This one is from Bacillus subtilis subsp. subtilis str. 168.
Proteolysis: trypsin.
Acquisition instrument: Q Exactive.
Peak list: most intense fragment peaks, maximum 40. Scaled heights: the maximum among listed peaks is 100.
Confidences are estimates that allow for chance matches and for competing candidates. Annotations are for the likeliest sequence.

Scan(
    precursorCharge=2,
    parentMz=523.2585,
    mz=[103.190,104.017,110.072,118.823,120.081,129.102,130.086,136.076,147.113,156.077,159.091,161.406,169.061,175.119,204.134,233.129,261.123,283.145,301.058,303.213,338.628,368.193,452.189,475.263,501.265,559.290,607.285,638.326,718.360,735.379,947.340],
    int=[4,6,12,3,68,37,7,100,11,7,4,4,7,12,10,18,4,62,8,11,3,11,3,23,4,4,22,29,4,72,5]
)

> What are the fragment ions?
147.113 y1
303.213 y2
475.263 y4
638.326 y5
735.379 y6
368.193 y6 2+
129.102 y1-H2O
130.086 y1-NH3
283.145 a2
233.129 internal YP-CO
261.123 internal YP
120.081 imm F
136.076 imm Y

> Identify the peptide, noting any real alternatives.
FYPYGDRK, probability 99%

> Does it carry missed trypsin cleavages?
Yes: after R7 (1 in all).

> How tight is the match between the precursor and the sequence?
m/z (calc) = 523.2587; error = -0.4 ppm.

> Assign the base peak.
m/z 136.076, ion imm Y, the immonium ion of tyrosine.